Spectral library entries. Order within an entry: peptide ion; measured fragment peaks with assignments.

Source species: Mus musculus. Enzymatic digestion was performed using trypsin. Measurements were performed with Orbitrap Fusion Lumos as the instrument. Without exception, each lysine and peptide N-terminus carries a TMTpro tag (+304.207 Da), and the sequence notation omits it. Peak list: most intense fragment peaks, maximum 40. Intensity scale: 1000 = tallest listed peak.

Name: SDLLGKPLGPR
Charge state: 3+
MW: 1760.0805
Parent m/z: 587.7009
m/z, INTENSITY, ion
1600.953, 1000, 
800.479, 437, 
1450.852, 429, 
1254.822, 397, y9
1222.765, 367, b6
507.274, 355, b2
1440.815, 327, 
539.330, 275, y5
1446.837, 232, 
1028.653, 205, y7
230.170, 174, 
620.357, 170, b3
1438.818, 165, 
312.167, 125, y3-NH3
1531.925, 124, 
305.214, 111, whole tag
1141.736, 111, y8
522.304, 99, y5-NH3
733.441, 96, b4
175.119, 90, y1
388.288, 87, 
1582.934, 78, 
329.193, 77, y3
1432.902, 76, b8
255.145, 76, y2-NH3
1489.922, 72, b9
1194.771, 71, a6
1094.683, 69, 
1478.844, 69, 
490.331, 67, internal GK
807.488, 63, 
451.320, 63, 
1456.882, 60, 
110.071, 59, 
634.374, 56, 
392.247, 55, b1
1369.849, 54, y10
272.172, 53, y2
323.225, 50, 
1628.948, 47, 
Estimated confidence: firm

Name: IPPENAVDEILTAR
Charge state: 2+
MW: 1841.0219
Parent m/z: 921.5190
m/z, INTENSITY, ion
1424.737, 1000, y13
418.298, 688, b1
390.303, 408, a1
305.214, 276, whole tag
702.413, 273, y6
1686.906, 191, 
411.194, 151, 
1327.683, 118, y12
1101.588, 111, y10
451.318, 110, 
1681.897, 90, 
110.071, 77, 
723.330, 76, 
524.278, 74, 
383.199, 70, 
573.370, 68, y5
1205.705, 64, 
1230.635, 61, y11
274.136, 58, 
1684.905, 57, 
817.437, 54, y7
916.507, 53, y8
175.118, 52, y1
1406.727, 49, y13-H2O
304.230, 43, 
1318.782, 42, 
230.169, 42, 
608.304, 42, internal PPENAV
460.287, 41, y4
692.460, 40, 
579.377, 39, 
852.374, 36, 
410.191, 35, 
965.451, 33, 
1134.512, 33, 
388.287, 33, 
1669.870, 32, 
1078.539, 30, 
347.203, 29, y3
509.235, 29, internal PPENA
Estimated confidence: firm

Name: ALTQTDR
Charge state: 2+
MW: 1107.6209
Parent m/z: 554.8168
m/z, INTENSITY, ion
951.499, 1000, 
175.118, 945, y1
947.488, 473, 
934.507, 352, b6
489.334, 239, b2
376.250, 217, b1
590.382, 191, b3
936.482, 184, 
879.461, 183, 
1064.599, 157, 
718.439, 144, b4
1090.614, 125, 
230.169, 121, 
733.381, 114, y6
678.354, 105, 
979.494, 88, 
158.092, 85, y1-NH3
374.166, 84, y3-NH3
779.396, 78, 
273.119, 77, y2-NH3
572.371, 75, b3-H2O
930.465, 70, 
620.297, 62, y5
305.214, 60, whole tag
804.416, 56, 
290.145, 55, y2
819.485, 54, b5
976.481, 53, 
230.113, 51, internal TQ
323.224, 44, 
112.087, 44, immonium R-NH3
861.440, 43, 
700.430, 40, b4-H2O
110.071, 39, 
391.192, 38, y3
286.689, 36, 
442.272, 36, 
907.476, 35, 
348.255, 35, a1
777.390, 35, 
Estimated confidence: firm

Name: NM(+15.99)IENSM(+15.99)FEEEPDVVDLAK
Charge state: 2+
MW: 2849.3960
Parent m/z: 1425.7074
m/z, INTENSITY, ion
635.440, 1000, y3
1160.682, 868, y8
451.319, 847, y1
750.467, 730, y4
522.357, 630, y2
419.257, 457, b1
744.422, 386, b4-CH4SO
948.607, 364, y6
808.419, 338, b4
849.535, 338, y5
2722.401, 334, 
1407.765, 296, 
858.464, 286, b5-CH4SO
502.294, 281, b2-CH4SO
305.214, 255, whole tag
230.170, 246, 
138.055, 213, 
566.295, 207, b2
679.374, 202, b3
922.455, 190, b5
615.378, 189, b3-CH4SO
1626.720, 186, b11-CH4SO
1562.727, 165, 
391.262, 153, a1
1368.632, 150, b9-CH4SO
945.490, 147, b6-CH4SO
1009.492, 145, b6
312.154, 136, internal PDV
561.367, 133, 
1028.529, 131, 
2786.378, 131, 
1433.668, 123, 
1690.745, 122, 
1418.770, 118, y10
1185.587, 112, 
780.424, 111, a4
1228.628, 107, 
1497.688, 107, b10-CH4SO
526.247, 106, internal PDVVD
242.101, 100, 
Estimated confidence: firm